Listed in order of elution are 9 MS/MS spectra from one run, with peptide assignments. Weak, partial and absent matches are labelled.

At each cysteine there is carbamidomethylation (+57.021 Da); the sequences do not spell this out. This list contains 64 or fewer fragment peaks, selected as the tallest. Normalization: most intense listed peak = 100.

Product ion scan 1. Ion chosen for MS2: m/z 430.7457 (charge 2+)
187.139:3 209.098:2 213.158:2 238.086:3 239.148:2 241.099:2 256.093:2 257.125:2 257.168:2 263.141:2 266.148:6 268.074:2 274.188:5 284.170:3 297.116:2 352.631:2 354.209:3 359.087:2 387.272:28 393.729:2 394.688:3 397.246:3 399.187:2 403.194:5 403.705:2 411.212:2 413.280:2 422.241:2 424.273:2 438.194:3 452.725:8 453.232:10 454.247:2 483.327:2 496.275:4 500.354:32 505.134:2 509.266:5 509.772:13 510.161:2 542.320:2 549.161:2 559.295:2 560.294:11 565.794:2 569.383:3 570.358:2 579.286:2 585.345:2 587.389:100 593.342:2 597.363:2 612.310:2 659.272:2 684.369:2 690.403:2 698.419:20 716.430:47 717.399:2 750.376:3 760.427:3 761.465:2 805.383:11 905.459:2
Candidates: {"GSESLLVR": 0.99}
Modified residues: none; Mass error: +0.6 ppm; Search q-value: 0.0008; Order not fixed by the main ion series: G1-S2, V7-R8
Matched peaks:
256.093  b3-H2O
274.188  y2
387.272  y3
483.327  y4-NH3
500.354  y4
569.383  y5-H2O
570.358  y5-NH3
587.389  y5
698.419  y6-H2O
716.430  y6

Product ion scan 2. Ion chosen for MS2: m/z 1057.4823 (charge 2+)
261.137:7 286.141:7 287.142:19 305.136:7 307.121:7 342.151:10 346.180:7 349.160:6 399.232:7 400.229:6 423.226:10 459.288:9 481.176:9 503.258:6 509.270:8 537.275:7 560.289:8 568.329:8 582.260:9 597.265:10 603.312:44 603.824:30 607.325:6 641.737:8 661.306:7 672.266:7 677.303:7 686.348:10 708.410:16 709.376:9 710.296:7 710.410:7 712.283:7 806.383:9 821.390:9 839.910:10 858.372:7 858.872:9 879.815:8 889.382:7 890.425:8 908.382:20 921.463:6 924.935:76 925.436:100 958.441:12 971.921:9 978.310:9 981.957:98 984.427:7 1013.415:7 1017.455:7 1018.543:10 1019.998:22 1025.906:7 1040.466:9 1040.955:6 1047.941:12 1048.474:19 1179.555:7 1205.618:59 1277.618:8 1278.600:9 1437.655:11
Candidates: {"ADVIYDCAGNNTTMEQAIK": 0.90}
Modified residues: only the fixed ones; Mass error: +2.1 ppm; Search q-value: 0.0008; Order not fixed by the main ion series: A1-V3, Y5-D6, G9-N11, T12-E15, Q16-K19
Matched peaks:
286.141  b3
459.288  y4
677.303  b6
858.372  y15++
858.872  y15++ iso1
908.382  b8
921.463  y8
1048.474  p-H2O++
1277.618  y12
1437.655  y13

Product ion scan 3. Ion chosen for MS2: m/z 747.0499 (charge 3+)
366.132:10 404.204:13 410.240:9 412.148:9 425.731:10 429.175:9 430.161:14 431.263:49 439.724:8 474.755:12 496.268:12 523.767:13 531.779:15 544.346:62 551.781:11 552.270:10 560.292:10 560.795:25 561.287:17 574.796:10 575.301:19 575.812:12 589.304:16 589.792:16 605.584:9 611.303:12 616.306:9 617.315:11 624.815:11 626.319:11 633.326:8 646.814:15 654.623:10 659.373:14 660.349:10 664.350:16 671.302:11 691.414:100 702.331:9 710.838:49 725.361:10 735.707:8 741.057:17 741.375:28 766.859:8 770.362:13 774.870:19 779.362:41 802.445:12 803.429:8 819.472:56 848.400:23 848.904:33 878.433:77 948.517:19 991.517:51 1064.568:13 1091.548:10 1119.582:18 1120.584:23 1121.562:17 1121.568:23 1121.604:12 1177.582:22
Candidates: unassigned

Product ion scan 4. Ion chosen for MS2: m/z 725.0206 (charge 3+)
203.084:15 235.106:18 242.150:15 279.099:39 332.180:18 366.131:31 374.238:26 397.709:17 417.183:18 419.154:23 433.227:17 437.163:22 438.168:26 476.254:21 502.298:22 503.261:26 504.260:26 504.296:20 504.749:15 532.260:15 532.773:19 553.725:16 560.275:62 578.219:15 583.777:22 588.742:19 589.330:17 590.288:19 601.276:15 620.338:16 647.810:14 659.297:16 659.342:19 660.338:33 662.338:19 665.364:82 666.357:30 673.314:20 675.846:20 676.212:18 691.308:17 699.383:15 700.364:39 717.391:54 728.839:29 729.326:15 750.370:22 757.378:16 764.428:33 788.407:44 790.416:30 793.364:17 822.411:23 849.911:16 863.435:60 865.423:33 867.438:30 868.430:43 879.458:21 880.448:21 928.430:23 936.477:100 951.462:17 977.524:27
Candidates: {"FSLQLQYNDGAGDVYQNIK": 0.99}
Modified residues: none; Mass error: -4.0 ppm; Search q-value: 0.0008; Order not fixed by the main ion series: F1-S2, L3-Q4, N17-K19
Matched peaks:
235.106  b2
374.238  y3
476.254  b4
502.298  y4
504.260  y9++
532.773  y10++
589.330  b5
590.288  y11++
665.364  y5
699.383  b6-H2O
700.364  b6-NH3
717.391  b6
728.839  y13++
764.428  y6
863.435  b7-NH3
879.458  y7
880.448  b7
936.477  y8

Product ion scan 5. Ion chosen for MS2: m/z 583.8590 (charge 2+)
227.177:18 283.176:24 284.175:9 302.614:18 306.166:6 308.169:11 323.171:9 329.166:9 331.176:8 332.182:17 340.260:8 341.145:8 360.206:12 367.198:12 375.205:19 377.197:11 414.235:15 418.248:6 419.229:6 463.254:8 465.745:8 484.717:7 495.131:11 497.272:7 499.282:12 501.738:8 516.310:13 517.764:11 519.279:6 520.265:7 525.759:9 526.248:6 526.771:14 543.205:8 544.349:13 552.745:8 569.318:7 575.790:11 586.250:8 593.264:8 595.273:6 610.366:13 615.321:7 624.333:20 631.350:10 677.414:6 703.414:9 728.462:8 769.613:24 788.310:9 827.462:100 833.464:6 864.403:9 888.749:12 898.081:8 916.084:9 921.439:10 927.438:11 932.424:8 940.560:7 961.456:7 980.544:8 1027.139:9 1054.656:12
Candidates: {"LLLPVDNVVGK": 0.90}
Modified residues: none; Mass error: -3.1 ppm; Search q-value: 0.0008; Order not fixed by the main ion series: P4-V5, N7-K11
Matched peaks:
227.177  b2
340.260  b3
414.235  y8++
499.282  y5-NH3
516.310  y5
624.333  int(PVDNVV)
631.350  y6
827.462  y8
940.560  y9

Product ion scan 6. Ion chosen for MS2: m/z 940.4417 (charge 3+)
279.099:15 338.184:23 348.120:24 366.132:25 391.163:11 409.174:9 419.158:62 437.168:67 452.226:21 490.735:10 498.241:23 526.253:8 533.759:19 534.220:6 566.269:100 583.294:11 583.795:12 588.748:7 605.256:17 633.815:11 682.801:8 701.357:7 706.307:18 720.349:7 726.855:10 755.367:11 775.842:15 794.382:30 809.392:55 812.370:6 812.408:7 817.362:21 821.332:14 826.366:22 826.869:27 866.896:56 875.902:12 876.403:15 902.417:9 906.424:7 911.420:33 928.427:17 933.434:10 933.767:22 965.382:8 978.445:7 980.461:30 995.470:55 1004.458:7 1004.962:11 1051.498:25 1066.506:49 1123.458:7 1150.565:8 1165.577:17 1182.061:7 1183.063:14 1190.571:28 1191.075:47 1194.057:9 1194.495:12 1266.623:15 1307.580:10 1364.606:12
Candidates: no reliable match

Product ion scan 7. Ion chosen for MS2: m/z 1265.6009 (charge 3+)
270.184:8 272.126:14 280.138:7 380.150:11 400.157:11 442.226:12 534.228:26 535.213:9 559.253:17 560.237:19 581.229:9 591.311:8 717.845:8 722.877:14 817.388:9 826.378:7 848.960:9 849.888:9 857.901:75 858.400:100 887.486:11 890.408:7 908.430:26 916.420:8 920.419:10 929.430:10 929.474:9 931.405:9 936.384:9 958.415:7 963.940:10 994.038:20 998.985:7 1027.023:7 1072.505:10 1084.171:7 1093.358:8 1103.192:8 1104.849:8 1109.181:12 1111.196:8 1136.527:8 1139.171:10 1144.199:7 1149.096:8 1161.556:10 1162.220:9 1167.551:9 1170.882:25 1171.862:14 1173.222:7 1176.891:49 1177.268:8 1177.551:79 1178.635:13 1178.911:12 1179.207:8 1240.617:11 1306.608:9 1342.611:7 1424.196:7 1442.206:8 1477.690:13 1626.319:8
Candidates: not identified

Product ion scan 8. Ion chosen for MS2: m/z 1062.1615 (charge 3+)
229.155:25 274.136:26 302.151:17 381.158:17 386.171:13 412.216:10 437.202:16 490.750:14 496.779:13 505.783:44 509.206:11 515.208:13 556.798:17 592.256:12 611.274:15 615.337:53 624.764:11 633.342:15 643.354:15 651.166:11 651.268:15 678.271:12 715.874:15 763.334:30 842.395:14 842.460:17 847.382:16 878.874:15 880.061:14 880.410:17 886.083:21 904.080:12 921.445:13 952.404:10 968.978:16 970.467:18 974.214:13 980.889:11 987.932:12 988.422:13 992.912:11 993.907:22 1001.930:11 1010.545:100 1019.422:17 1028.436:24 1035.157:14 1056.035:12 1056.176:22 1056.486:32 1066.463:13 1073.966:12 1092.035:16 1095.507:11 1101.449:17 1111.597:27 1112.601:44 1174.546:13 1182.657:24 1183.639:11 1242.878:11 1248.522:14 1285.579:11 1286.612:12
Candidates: {"NSPSPQDLM[Oxidation]DFYIDDFTATPANLPEIEK": 0.90}
Modified residues: oxidation on M9; Mass error: +1.0 ppm; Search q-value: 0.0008; Order not fixed by the main ion series: N1-S4, P5-Q6, D7-D10, Y12-D15, F16-T17, P20-A21, N22-L23, P24-K28
Matched peaks:
386.171  b4
496.779  y9-H2O++
505.783  y9++
611.274  b6
615.337  y5
633.342  y12-H2O++
715.874  y13++
842.460  y7
968.978  y17++
1010.545  y9
1056.176  p-H2O+++
1056.486  p-NH3+++
1101.449  b10
1111.597  y10
1182.657  y11
1248.522  b11

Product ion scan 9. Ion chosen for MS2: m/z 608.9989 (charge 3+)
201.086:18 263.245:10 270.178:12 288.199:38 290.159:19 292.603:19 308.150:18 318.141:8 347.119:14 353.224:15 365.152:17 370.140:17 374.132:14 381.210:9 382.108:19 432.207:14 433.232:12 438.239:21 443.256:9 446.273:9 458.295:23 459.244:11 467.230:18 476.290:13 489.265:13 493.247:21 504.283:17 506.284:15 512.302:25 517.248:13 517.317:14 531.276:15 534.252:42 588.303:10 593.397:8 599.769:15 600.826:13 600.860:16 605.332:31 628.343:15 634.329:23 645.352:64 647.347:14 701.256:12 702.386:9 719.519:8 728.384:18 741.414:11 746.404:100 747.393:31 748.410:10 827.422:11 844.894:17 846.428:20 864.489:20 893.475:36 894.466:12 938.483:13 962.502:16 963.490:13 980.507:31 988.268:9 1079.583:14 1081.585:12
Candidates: {"YAEIGVIVSFTEIDIR": 0.90}
Modified residues: none; Mass error: +4.4 ppm; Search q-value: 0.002; Order not fixed by the main ion series: Y1-G5, V6-I7, E12-D14, I15-R16
Matched peaks:
270.178  int(IGV)
288.199  y2
438.239  y7-H2O++
531.276  y9-H2O++
534.252  b5
628.343  y5-NH3
645.352  y5
728.384  b7-H2O
746.404  b7
893.475  y7
962.502  y8-H2O
963.490  y8-NH3
980.507  y8
1079.583  b10

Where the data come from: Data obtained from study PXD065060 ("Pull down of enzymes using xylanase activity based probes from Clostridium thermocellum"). Species: Acetivibrio thermocellus DSM 2360. Enzyme: trypsin. The mass spectrometer was timsTOF HT.